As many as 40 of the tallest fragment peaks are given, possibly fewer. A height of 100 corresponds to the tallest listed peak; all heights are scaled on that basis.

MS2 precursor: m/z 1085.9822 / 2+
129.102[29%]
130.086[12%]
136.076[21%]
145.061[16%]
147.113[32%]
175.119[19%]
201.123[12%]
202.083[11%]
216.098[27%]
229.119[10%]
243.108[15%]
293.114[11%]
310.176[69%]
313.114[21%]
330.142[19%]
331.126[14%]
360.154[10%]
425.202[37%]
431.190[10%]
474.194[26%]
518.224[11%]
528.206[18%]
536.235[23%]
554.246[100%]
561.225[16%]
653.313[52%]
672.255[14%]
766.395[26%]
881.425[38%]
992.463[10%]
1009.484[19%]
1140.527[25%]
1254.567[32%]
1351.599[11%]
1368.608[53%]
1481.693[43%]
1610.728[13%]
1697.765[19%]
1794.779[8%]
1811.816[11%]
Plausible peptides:
- (carb)-TSQNSELNNMQDLVEDYK (likely, 75%)
Measured neutral mass: 2169.950 Da
Ions assigned:
* 129.102 = y1-H2O
* 130.086 = y1-NH3
* 136.076 = imm. Y
* 145.061 = b1
* 147.113 = y1
* 201.123 = internal DL-CO
* 202.083 = internal NS
* 216.098 = internal SQ
* 229.119 = internal DL
* 243.108 = internal QN
* 310.176 = y2
* 313.114 = internal NSE-H2O
* 330.142 = internal SQN
* 331.126 = internal NSE
* 360.154 = b3
* 425.202 = y3
* 474.194 = b4
* 536.235 = y4-H2O
* 554.246 = y4
* 561.225 = b5
* 653.313 = y5
* 672.255 = b6-H2O
* 766.395 = y6
* 881.425 = y7
* 992.463 = y8-NH3
* 1009.484 = y8
* 1140.527 = y9
* 1254.567 = y10
* 1368.608 = y11
* 1481.693 = y12
* 1610.728 = y13
* 1697.765 = y14
* 1794.779 = y15-NH3
* 1811.816 = y15

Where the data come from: Organism: Homo sapiens. Experimental condition: strain: LX-2; material: hepatic stellate cell lysate (in vitro labeling); comparison: 10 µM DP-PT probe versus 10 µM DP-PT probe plus 50 µM DP. Digested with trypsin. Fragmentation was carried out by HCD, with Q Exactive as the instrument.